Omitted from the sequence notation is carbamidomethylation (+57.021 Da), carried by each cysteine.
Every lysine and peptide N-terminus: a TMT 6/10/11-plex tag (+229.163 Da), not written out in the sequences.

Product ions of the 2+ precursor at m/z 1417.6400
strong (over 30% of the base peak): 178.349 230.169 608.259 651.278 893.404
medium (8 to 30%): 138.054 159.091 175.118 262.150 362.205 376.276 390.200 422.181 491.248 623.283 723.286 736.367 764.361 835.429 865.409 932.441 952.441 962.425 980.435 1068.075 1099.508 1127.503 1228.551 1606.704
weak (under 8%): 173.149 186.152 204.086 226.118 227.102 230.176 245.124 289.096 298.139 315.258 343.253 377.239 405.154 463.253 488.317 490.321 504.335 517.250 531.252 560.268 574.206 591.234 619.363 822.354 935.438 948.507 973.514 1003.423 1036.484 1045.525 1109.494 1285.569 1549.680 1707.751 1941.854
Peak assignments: 159.091 [imm W]; 175.118 [y(1)]; 226.118 [int PQ]; 230.169 [intact tag]; 245.124 [y(2)-NH3]; 262.150 [y(2)]; 289.096 [int QC]; 362.205 [a(1)]; 390.200 [b(1)]; 405.154 [y(3)-NH3]; 422.181 [y(3)]; 463.253 [a(2)]; 491.248 [b(2)]; 591.234 [y(4)-NH3]; 608.259 [y(4)]; 623.283 [a(3)]; 651.278 [b(3)]; 723.286 [y(5)]; 736.367 [a(4)]; 764.361 [b(4)]; 822.354 [y(6)]; 865.409 [a(5)]; 893.404 [b(5)]; 935.438 [y(7)]; 952.441 [a(6)]; 962.425 [b(6)-H2O]; 980.435 [b(6)]; 1036.484 [y(8)]; 1099.508 [a(7)]; 1109.494 [b(7)-H2O]; 1127.503 [b(7)]; 1228.551 [b(8)]; 1285.569 [b(9)]; 1549.680 [y(12)]; 1606.704 [y(13)]; 1707.751 [y(14)]; 1941.854 [y(16)]
First choice: CTCLESFTGPQCQTLVDWCSR - 0.90
PTMs: only the fixed ones
Theoretical neutral mass: 2833.2495 Da
Error: +5.6 ppm
Explained intensity: 73%
Bond coverage: 17 of 20
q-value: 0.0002
Protein match: Neurogenic locus notch homolog protein 3 (NOTCH3, Q9UM47)
Location: 986-1006
Observed mass: 2833.265 Da
Order not fixed by the main ion series: P10-Q13

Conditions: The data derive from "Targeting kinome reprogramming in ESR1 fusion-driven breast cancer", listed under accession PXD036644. Species listed for the study: Homo sapiens and Mus musculus. Digested with trypsin. Instrument and fragmentation method: LTQ Orbitrap, HCD.